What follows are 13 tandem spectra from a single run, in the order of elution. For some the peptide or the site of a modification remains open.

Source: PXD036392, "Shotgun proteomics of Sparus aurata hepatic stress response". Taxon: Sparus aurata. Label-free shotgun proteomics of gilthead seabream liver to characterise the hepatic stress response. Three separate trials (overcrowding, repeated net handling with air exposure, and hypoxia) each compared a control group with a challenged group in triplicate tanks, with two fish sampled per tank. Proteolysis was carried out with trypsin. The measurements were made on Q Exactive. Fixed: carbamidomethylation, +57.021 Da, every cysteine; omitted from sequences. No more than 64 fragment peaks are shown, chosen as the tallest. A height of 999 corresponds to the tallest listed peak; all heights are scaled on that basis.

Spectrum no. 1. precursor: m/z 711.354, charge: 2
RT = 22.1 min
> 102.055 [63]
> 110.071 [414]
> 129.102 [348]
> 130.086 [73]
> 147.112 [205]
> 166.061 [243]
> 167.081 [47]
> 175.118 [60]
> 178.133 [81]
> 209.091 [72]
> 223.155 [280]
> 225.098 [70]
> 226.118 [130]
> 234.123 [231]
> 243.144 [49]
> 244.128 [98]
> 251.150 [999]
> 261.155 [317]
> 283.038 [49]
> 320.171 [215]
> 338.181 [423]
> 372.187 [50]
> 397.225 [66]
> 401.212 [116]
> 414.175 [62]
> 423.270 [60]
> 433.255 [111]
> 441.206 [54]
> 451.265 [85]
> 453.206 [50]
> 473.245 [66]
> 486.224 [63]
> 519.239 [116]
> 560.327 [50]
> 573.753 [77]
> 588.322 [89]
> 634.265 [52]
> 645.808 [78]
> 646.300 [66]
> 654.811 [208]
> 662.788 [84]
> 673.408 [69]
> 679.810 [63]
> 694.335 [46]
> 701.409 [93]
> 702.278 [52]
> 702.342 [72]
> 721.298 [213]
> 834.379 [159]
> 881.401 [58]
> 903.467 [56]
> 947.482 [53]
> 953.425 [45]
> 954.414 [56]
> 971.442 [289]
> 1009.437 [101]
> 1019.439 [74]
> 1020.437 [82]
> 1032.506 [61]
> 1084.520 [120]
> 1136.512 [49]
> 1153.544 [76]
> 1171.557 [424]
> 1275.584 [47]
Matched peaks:
ion	m/z
y1	147.112
y2	261.155
y4	519.239
y5	634.265
y6	721.298
y7	834.379
y8	971.442
y8^2	486.224
y9	1084.520
y10	1171.557
y11^2	654.811
b2	251.150
b3	338.181
b4	451.265
b5	588.322
b6	701.409
b8	903.467
b9	1032.506
b11	1275.584
y1-18	129.102
y1-17	130.086
y2-18	243.144
y2-17	244.128
y3-18	372.187
y8-18	953.425
y8-17	954.414
y10-18	1153.544
y11-18^2	645.808
y11-17^2	646.300
b3-18	320.171
b4-18	433.255
a2	223.155
a4	423.270
a5	560.327
a6	673.408
precursor-18^2	702.342
int HS	225.098
int HLSD	453.206
immonium E	102.055
immonium H	110.071
Best hit: LHSIHLSDEENK - 0.99
Measured neutral mass: 1420.693 Da

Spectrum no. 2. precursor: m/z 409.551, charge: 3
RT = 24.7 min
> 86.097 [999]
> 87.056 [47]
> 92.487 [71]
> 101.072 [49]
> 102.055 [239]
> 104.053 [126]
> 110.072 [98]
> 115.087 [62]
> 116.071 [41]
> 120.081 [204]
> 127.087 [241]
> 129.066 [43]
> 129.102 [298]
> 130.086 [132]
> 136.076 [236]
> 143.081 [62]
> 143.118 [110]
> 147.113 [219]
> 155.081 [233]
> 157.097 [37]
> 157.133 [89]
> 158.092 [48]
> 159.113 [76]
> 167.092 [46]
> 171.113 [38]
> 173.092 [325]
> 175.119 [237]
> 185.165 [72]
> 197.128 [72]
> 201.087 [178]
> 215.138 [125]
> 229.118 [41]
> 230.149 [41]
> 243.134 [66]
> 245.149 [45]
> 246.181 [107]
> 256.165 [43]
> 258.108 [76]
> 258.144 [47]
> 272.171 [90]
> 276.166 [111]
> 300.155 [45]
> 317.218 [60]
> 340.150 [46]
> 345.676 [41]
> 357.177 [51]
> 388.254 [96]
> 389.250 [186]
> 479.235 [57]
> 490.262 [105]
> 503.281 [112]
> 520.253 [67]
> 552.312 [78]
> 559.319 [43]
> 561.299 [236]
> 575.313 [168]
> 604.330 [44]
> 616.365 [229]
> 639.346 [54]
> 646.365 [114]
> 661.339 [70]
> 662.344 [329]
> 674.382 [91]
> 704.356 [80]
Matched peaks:
ion	m/z
y1	175.119
y2	276.166
y3	389.250
y4	552.312
y5	639.346
b2	258.144
y1-17	158.092
a2	230.149
immonium L/I	86.097
immonium E	102.055
immonium Y	136.076
Best hit: KETGATSYLTR - 0.99
Measured neutral mass: 1225.631 Da

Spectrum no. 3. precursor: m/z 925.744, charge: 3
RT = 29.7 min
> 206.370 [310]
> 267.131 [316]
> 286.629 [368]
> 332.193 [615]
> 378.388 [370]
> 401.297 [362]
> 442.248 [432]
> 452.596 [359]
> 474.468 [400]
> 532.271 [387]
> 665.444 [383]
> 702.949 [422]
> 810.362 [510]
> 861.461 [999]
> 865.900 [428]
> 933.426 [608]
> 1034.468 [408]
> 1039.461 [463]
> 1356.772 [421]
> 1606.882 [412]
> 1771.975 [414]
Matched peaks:
ion	m/z
y3	332.193
y5	532.271
y9	933.426
y10	1034.468
b8-18	810.362
b10-18	1039.461
Best hit: SPEQGEVTQTEGSEGPQTNGETAEGQK - 0.60
Measured neutral mass: 2774.210 Da

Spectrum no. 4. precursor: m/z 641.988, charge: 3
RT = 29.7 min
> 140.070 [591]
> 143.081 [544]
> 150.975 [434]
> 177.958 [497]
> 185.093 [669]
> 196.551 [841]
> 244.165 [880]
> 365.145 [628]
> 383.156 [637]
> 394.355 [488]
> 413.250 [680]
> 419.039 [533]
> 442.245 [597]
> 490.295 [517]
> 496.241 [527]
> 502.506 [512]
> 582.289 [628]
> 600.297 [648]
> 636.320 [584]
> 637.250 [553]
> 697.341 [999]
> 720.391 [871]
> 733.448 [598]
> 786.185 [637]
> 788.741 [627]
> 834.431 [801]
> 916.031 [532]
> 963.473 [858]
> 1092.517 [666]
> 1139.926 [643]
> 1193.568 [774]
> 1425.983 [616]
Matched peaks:
ion	m/z
y4	490.295
y6	720.391
y7	834.431
y8	963.473
y9	1092.517
y10	1193.568
y12^2	697.341
b6-18	600.297
precursor-17^3	636.320
Best hit: QTSTLSLTEENTETNKK - 0.90
Measured neutral mass: 1922.942 Da

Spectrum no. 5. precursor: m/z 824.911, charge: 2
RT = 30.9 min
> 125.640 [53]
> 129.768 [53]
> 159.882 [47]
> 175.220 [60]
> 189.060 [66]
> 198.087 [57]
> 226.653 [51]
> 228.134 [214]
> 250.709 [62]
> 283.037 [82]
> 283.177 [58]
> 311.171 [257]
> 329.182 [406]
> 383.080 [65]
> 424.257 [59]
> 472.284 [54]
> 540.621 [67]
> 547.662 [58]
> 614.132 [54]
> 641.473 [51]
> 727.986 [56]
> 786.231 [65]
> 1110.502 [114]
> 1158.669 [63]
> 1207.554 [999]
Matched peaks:
ion	m/z
y12	1110.502
y13	1207.554
b2	228.134
b3	329.182
b3-18	311.171
b4-18	424.257
Best hit: LNTLPSSSTSASGSPSR - 0.90
Measured neutral mass: 1647.807 Da

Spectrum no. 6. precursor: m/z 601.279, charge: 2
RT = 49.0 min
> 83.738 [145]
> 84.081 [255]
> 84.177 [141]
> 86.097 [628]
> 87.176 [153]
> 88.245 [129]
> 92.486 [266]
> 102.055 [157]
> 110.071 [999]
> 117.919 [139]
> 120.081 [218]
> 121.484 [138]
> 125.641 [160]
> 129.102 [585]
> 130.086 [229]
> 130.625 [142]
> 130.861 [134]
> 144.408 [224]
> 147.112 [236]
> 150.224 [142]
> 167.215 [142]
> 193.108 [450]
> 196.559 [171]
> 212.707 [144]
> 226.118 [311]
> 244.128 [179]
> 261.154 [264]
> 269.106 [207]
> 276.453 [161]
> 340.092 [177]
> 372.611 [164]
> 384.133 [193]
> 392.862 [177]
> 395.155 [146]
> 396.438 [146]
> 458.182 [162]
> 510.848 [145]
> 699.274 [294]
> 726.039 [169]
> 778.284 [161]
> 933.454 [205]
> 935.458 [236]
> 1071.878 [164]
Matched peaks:
ion	m/z
y1	147.112
y2	261.154
y8	933.454
b2	269.106
b3	384.133
b6	699.274
y1-18	129.102
y1-17	130.086
y2-17	244.128
immonium K-17	84.081
immonium L/I	86.097
immonium E	102.055
immonium H	110.071
Best hit: HMDLSDLENK - 0.99
Measured neutral mass: 1200.543 Da

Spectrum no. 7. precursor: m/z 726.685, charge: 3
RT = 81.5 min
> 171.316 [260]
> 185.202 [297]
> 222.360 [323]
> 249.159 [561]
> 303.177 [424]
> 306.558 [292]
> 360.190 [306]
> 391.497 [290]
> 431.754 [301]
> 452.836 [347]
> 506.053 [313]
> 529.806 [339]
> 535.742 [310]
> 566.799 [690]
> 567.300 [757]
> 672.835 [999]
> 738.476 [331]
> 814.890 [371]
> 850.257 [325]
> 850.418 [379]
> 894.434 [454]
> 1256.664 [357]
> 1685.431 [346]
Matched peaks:
ion	m/z
y10^2	566.799
y12^2	672.835
y14^2	814.890
y15^2	850.418
a2	249.159
y10^2 iso1	567.300
Best hit: LYDSAFHPDTGDRMNLIGR - 0.60
Measured neutral mass: 2177.033 Da

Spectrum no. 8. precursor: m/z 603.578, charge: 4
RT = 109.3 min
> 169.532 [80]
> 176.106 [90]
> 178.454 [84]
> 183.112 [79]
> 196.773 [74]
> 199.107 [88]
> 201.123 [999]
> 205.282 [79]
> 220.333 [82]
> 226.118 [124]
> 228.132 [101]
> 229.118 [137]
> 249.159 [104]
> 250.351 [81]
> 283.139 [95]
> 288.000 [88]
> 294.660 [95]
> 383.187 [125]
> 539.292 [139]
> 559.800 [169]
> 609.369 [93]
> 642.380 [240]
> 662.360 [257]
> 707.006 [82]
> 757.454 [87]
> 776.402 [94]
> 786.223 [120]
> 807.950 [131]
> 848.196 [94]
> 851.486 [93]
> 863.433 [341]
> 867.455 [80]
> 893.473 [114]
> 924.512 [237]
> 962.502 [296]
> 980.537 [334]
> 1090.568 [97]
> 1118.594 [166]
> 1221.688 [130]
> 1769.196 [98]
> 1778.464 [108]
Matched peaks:
ion	m/z
y5	662.360
y6	776.402
y7	863.433
y8	962.502
y9	1090.568
b2	229.118
a2	201.123
Best hit: DILLRPELEEIQVSNPDRFK - 0.90
Measured neutral mass: 2410.283 Da

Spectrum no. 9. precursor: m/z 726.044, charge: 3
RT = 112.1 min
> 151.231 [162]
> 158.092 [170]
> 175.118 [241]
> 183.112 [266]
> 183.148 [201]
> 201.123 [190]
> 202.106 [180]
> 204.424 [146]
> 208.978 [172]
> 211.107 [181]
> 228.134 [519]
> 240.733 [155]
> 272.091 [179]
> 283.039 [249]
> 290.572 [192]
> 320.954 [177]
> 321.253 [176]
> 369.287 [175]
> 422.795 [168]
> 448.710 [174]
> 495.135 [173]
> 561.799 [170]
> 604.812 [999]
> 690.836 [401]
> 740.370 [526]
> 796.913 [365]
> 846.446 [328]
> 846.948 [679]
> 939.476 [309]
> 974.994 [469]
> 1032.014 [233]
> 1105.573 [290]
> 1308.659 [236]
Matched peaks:
ion	m/z
y1	175.118
y10^2	604.812
y12^2	690.836
y13^2	740.370
y14^2	796.913
y15^2	846.446
y17^2	939.476
y18^2	974.994
y19^2	1032.014
b2	228.134
y1-17	158.092
b2-17	211.107
Best hit: LNAGEVIVGDGGYVMQLERR - 0.45; LNAGEVLVGDGGYVMQLERR - 0.45
Mass alone cannot separate the I and L versions.
Measured neutral mass: 2175.110 Da

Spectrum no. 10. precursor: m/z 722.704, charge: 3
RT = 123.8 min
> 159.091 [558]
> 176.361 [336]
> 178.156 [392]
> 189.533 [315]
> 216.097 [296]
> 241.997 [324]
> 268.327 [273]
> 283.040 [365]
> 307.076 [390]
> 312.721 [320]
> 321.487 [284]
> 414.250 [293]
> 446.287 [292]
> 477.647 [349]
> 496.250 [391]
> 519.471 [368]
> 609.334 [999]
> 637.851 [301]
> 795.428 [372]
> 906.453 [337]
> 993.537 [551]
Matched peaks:
ion	m/z
y4	496.250
y5	609.334
y7	795.428
y9	993.537
b2	216.097
b17-17^2	906.453
immonium W	159.091
Best hit: TNSFTVHWLSPTSVITGYR - 0.90
Measured neutral mass: 2165.090 Da

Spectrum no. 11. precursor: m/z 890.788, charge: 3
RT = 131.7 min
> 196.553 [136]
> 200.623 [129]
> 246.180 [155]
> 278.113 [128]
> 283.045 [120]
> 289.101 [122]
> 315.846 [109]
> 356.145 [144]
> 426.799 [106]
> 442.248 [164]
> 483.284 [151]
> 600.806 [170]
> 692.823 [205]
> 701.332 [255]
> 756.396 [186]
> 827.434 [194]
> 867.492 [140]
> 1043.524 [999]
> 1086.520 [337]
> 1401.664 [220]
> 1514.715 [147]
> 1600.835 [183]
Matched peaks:
ion	m/z
y2	246.180
y9	1043.524
b7	756.396
b8	827.434
b11	1086.520
b14	1401.664
b14^2	701.332
b14-17^2	692.823
int PEE	356.145
Best hit: IGDRTNVAGSDLSDLLPEEIEAEVK - 0.90
Measured neutral mass: 2669.342 Da

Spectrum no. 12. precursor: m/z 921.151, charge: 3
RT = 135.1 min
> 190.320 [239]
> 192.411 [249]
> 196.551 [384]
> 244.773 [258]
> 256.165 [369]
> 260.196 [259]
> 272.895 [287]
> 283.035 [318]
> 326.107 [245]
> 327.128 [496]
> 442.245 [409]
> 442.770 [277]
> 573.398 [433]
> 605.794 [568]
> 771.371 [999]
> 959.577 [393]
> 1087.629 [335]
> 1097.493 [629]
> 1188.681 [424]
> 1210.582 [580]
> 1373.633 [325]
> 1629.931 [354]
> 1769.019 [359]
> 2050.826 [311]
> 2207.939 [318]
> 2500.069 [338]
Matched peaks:
ion	m/z
y2	260.196
y5	573.398
y9	959.577
y11	1087.629
y12	1188.681
b8	771.371
b11	1097.493
b12	1210.582
b12^2	605.794
b13	1373.633
int NPD	327.128
Best hit: RDGGIASNPDNIYLSTGASDAIVTILK - 0.90
Measured neutral mass: 2760.431 Da

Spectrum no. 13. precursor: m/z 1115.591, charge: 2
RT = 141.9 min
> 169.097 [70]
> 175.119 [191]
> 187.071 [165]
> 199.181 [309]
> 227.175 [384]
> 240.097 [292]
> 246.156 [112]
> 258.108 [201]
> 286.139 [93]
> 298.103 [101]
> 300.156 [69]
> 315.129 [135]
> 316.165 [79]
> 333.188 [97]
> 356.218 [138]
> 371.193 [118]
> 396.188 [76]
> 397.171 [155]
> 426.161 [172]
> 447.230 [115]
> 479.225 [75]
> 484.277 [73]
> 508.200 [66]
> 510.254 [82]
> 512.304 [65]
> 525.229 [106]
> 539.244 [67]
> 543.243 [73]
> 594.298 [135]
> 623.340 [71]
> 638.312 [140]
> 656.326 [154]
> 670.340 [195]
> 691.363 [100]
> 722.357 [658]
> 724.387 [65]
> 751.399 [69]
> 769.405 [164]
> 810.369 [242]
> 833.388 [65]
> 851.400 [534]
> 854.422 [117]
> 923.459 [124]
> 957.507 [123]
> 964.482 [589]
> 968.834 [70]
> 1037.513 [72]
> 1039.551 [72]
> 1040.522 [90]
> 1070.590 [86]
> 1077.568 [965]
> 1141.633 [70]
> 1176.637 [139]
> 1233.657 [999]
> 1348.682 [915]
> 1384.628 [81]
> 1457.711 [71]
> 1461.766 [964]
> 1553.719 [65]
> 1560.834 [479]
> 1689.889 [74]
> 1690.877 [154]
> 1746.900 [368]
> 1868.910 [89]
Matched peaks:
ion	m/z
y1	175.119
y2	246.156
y3	333.188
y4	447.230
y5	594.298
y7	722.357
y8	851.400
y9	964.482
y10	1077.568
y11	1176.637
y12	1233.657
y13	1348.682
y14	1461.766
y15	1560.834
y16	1689.889
y17	1746.900
b2	227.175
b3	356.218
b4	484.277
b6	670.340
b7	769.405
y3-17	316.165
y8-18	833.388
b7-18	751.399
b10-17	1037.513
a2	199.181
int GE	187.071
int EQ-18	240.097
int EQ	258.108
int GEV	286.139
int LEG	300.156
int EQG	315.129
int IEQ	371.193
Best hit: LIEQGEVLDGVILEGAFNSAR - 0.99
Measured neutral mass: 2229.167 Da
Probably co-isolated: SHNTDAALLSTISYPAFAVDDDALYSQTLDK (3+, m/z 1114.87): y6 691.363, b8 810.369, y7 854.422, b9 923.459